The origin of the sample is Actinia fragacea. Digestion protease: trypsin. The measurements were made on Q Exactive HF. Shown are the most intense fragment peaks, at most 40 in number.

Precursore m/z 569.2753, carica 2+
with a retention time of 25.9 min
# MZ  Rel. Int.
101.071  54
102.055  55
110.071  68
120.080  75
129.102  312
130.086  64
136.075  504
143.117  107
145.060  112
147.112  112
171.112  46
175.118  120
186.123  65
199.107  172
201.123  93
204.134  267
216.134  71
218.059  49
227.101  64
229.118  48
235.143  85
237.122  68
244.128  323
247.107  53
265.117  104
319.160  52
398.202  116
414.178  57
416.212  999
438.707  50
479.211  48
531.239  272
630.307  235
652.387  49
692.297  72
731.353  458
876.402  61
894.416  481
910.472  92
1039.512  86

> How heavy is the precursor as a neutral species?
M = (m/z − 1.00728) × 2 = 1136.536 Da.

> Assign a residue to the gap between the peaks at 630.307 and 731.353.
The gap amounts to 101.046; the matching residue is threonine (T) at residue mass 101.048.

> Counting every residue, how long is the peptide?
The peptide has 11 residues.

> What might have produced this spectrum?
- SGVYTVDPDGK, probability 99%

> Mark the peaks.
147.112: y1 | 204.134: y2 | 319.160: y3 | 416.212: y4 | 531.239: y5 | 630.307: y6 | 731.353: y7 | 894.416: y8 | 145.060: b2 | 244.128: b3 | 129.102: y1-18 | 130.086: y1-17 | 186.123: y2-18 | 398.202: y4-18 | 876.402: y8-18 | 438.707: y8-18^2 | 216.134: a3 | 201.123: internal TV | 237.122: internal YT-28 | 247.107: internal YT-18 | 265.117: internal YT | 479.211: internal YTVD | 136.075: Imm-Y

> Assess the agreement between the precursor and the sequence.
Expected m/z 569.2748; deviation +0.9 ppm.